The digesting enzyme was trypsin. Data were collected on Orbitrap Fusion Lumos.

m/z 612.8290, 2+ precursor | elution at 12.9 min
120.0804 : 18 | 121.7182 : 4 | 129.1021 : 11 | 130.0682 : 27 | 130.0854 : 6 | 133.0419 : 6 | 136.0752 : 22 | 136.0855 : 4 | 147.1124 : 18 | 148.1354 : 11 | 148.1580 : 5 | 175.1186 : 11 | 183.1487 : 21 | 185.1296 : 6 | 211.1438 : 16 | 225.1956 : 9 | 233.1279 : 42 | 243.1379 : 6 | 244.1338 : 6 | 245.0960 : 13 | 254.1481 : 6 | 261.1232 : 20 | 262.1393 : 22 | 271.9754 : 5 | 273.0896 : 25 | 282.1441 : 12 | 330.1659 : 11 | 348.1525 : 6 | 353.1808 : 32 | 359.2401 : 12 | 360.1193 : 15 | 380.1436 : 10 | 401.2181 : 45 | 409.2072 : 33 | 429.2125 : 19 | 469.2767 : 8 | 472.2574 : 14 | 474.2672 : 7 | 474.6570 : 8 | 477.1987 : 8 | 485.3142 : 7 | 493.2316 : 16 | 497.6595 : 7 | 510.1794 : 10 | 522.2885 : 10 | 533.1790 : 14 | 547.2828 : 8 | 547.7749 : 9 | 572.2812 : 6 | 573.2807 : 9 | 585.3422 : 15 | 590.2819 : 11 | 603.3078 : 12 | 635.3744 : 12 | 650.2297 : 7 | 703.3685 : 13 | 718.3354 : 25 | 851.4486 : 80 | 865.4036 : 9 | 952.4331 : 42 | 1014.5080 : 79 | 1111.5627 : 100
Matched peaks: 120.0804 imm(F); 129.1021 y1-H2O; 130.0854 y1-NH3; 136.0752 imm(Y); 147.1124 y1; 183.1487 a2; 211.1438 b2; 233.1279 internal PY-CO; 261.1232 internal PY; 262.1393 y2; 330.1659 internal SEL; 348.1525 internal PYS; 380.1436 internal YSE; 409.2072 y3; 477.1987 internal PYSE; 493.2316 internal YSEL; 522.2885 y4; 547.2828 y9-H2O++; 547.7749 y9-NH3++; 590.2819 b5; 635.3744 y5; 703.3685 b6; 851.4486 y7; 1014.5080 y8; 1111.5627 y9
Candidate: LPYSELLFDK, 0.99
PTMs: none
Chemical formula: C59H89N11O17
Intensity explained: 56%
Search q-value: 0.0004
Measured neutral mass: 1223.643 Da
Residues whose order the peaks leave open: S4-E5